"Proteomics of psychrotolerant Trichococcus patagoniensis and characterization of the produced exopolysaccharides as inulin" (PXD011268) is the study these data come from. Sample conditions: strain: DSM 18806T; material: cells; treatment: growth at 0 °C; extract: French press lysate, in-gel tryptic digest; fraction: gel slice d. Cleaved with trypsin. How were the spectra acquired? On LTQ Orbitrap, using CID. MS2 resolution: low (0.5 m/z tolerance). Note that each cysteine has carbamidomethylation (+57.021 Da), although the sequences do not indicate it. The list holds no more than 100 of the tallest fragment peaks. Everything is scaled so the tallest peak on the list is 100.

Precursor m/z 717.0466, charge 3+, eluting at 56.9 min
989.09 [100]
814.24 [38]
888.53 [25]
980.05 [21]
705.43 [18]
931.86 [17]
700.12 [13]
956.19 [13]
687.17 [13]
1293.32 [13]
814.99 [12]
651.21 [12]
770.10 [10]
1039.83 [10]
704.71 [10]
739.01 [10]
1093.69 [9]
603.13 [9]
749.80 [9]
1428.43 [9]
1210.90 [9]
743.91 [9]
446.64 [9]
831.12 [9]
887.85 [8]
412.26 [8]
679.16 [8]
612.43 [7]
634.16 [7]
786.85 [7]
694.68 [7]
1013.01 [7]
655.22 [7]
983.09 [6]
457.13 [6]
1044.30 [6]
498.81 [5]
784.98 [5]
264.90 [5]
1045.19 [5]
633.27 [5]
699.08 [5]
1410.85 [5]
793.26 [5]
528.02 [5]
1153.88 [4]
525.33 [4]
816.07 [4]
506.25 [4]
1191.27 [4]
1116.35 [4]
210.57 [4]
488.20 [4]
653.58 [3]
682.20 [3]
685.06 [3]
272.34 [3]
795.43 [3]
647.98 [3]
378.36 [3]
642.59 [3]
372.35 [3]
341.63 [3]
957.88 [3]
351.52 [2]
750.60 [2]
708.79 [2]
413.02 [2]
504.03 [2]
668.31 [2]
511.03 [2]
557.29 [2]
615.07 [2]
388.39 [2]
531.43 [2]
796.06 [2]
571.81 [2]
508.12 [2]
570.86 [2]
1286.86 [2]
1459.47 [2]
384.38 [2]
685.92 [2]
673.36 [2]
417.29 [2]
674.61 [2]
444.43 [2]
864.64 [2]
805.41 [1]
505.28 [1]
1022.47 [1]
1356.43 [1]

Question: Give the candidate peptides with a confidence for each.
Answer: ATDSFEAAADVIERIVLKNS (99%)

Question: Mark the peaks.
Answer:
679.16  y12^2
749.80  y14^2 +AA
814.24  y15^2 +E
887.85  y16^2 +F
931.86  y17^2 +S
989.09  y18^2 +D
1039.83  y19^2 +T
651.21  b6
793.26  b8 +AA
739.01  b14^2
795.43  b15^2 +I
705.43  y13-H2O^2
980.05  y18-H2O^2
633.27  b6-H2O

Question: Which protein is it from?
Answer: Phosphate transport regulator (C8U37_105113, A0A2T5IN23), residues 191 to 210.

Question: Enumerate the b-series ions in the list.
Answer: b6, b8, b14 and b15.

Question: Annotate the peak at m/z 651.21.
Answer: m/z 651.21 is labelled b6, which refers to the first 6 residues (ATDSFE), charge 1+.

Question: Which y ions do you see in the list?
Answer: y12, y14, y15, y16, y17, y18 and y19.